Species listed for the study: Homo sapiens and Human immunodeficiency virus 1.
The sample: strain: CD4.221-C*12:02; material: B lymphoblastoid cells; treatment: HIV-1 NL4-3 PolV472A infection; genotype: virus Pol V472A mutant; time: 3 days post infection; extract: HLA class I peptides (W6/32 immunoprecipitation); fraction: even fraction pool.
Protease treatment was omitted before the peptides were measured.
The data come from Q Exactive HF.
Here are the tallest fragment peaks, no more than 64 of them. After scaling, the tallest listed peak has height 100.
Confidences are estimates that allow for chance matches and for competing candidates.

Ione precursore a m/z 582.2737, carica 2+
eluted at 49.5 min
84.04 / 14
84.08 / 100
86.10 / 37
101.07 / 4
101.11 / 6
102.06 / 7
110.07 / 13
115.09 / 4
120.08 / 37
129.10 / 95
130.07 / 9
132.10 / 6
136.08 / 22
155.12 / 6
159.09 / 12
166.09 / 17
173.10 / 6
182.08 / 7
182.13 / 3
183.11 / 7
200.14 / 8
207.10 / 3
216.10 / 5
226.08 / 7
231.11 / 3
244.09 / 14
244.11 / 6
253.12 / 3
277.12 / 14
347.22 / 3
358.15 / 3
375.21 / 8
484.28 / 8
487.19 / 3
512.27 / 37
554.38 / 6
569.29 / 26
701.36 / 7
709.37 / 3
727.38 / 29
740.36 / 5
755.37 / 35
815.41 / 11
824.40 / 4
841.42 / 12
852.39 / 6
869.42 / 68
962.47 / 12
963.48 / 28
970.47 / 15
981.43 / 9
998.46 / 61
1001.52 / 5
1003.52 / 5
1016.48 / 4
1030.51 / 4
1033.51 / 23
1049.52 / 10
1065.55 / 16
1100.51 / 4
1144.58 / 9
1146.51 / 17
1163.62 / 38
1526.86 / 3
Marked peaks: 84.04 E-H2O immonium; 102.06 E immonium; 110.07 H immonium; 120.08 F immonium; 159.09 W immonium; 166.09 y1; 277.12 y2-H2O; 347.22 a3; 358.15 GWN internal; 375.21 b3; 484.28 a4; 487.19 GWNE internal; 512.27 b4; 569.29 b5; 727.38 a6; 755.37 b6; 841.42 a7; 852.39 b7-NH3; 869.42 b7; 970.47 a8; 981.43 b8-NH3; 998.46 b8
Top candidate: RAFHGWNEF - 99%
Mods: none; Theoretical neutral mass: 1162.5308 Da; Mass error: +1.7 ppm; Intensity explained: 43%; Backbone bonds with an ion: 6 of 8; Source protein: Calcium-transporting ATPase type 2C member 1 (ATP2C1, P98194); Residues: 55-63; Taxon: Homo sapiens; Precursor neutral mass: 1162.533 Da; Stretches of unproven order: R1-F3
Probably co-isolated: KAFNYRSYL (2+), giving 132.10 y1; 200.14 b2; 701.36 y5; 815.41 y6; 962.47 y7; 1030.51 b8; 1033.51 y8